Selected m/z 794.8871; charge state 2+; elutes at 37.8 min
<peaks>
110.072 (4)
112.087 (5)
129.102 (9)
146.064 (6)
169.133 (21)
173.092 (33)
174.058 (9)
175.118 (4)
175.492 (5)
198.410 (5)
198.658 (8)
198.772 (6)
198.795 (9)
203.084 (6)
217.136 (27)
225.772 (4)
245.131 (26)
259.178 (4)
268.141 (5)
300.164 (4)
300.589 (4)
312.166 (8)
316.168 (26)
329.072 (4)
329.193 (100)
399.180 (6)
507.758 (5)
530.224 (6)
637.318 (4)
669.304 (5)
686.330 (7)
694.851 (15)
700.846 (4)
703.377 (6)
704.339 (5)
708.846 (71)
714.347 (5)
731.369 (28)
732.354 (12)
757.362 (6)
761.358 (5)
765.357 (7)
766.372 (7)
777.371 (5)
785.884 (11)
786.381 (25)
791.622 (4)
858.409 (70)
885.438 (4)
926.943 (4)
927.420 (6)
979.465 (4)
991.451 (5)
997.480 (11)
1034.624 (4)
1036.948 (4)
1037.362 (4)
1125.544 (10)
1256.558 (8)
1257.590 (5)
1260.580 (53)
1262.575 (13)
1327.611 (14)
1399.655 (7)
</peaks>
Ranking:
- LMAMQRPGPYDRPG, very strong
Modifications: none; Elemental formula: C68H109N21O19S2; Calculated monoisotopic mass: 1587.7650 Da; Share of listed intensity explained: 71%; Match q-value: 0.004
Fragment ions:
imm. R-NH3	112.087
y2	173.092
int(MA)	203.084
a2	217.136
b2	245.131
y3-NH3	312.166
b3	316.168
y3	329.193
y9++	507.758
int(PGPYD)	530.224
y6-H2O	686.330
a6	703.377
y6	704.339
b12++	708.846
b6-NH3	714.347
b6	731.369
b13++	757.362
y7	761.358
precursor-H2O++	785.884
precursor-NH3++	786.381
y8	858.409
b8	885.438
y9-NH3	997.480
y10-NH3	1125.544
b11	1260.580
y12-NH3	1327.611
b12-NH3	1399.655

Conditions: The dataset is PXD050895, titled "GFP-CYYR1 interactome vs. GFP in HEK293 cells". Species of origin: Homo sapiens. Sample conditions: strain: HEK293; material: cell lysate; extract: GFP-Trap affinity pull-down. The peptides result from digestion with trypsin. Fragmentation: HCD; instrument: Q Exactive HF-X.